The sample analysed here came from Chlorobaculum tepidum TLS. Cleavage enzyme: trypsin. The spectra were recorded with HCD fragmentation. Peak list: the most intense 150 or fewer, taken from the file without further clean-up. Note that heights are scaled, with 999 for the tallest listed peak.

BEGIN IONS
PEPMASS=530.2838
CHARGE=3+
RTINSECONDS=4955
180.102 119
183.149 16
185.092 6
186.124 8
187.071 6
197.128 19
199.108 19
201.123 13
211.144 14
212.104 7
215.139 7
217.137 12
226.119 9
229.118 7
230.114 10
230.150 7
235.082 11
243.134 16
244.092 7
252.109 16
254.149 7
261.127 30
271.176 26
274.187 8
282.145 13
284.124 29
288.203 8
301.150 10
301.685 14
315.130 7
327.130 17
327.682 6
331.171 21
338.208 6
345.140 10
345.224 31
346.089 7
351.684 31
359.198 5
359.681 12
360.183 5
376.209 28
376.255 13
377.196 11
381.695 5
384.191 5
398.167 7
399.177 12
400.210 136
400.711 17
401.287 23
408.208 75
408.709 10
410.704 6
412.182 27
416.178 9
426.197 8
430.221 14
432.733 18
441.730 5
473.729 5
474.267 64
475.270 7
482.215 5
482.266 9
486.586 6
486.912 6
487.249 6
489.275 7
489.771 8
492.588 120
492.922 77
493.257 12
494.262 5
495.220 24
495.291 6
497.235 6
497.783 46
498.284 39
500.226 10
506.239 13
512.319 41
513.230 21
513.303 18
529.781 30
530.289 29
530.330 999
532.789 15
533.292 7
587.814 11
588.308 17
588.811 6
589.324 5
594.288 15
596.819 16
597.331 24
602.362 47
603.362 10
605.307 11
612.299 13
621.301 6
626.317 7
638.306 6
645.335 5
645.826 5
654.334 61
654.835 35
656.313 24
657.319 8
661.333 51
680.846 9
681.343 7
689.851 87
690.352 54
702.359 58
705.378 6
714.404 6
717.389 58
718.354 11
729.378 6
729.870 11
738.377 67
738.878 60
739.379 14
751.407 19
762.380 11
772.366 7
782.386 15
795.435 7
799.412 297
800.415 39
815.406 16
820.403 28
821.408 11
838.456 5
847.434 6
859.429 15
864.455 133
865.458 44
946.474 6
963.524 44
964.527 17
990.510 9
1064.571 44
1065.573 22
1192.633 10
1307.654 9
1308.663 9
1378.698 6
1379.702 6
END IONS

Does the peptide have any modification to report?
No, nothing to report.

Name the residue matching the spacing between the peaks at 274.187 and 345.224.
A difference of 71.037 is observed; it matches alanine (A), residue mass 71.037.

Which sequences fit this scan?
IPADQTVFDKEAVR
Reliability: 99%

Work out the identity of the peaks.
y(2) (274.19); y(3) (345.22); y(4) (474.27); y(5) (602.36); y(5)^2 (301.69); y(6) (717.39); y(6)^2 (359.20); y(7) (864.46); y(7)^2 (432.73); y(8) (963.52); y(8)^2 (482.27); y(9) (1064.57); y(9)^2 (532.79); y(10) (1192.63); y(10)^2 (596.82); y(11) (1307.65); y(11)^2 (654.33); y(12) (1378.70); y(12)^2 (689.85); y(13)^2 (738.38); y(13)^3 (492.59); b(2) (211.14); b(6) (626.32); y(7)-NH3 (847.43); y(10)-H2O^2 (587.81); y(10)-NH3^2 (588.31); y(11)-NH3^2 (645.83); y(12)-H2O^2 (680.85); y(13)-H2O^2 (729.38); y(13)-NH3^2 (729.87); a(2) (183.15); PAD internal (284.12); ADQ internal (315.13); DQT-H2O internal (327.13); DQT internal (345.14); PADQ internal (412.18); ADQT internal (416.18); PADQT internal (513.23); PADQTV internal (612.30); y(4) M+1 (475.27); y(13)^3 M+1 (492.92); y(13)^3 M+2 (493.26); y(9)^2 M+1 (533.29); y(10)-NH3^2 M+1 (588.81); y(5) M+1 (603.36); y(11)^2 M+1 (654.84); y(12)-H2O^2 M+1 (681.34); y(12)^2 M+1 (690.35); y(13)^2 M+1 (738.88); y(13)^2 M+2 (739.38); y(7) M+1 (865.46); y(8) M+1 (964.53); y(9) M+1 (1065.57); y(11) M+1 (1308.66); y(12) M+1 (1379.70)
Apparently also in the isolation window: IM(+15.99)PPVEAMR (2+), giving b(2) (261.13); y(3) (377.20); y(4) (506.24); y(5) (605.31); y(6) (702.36); y(7) (799.41)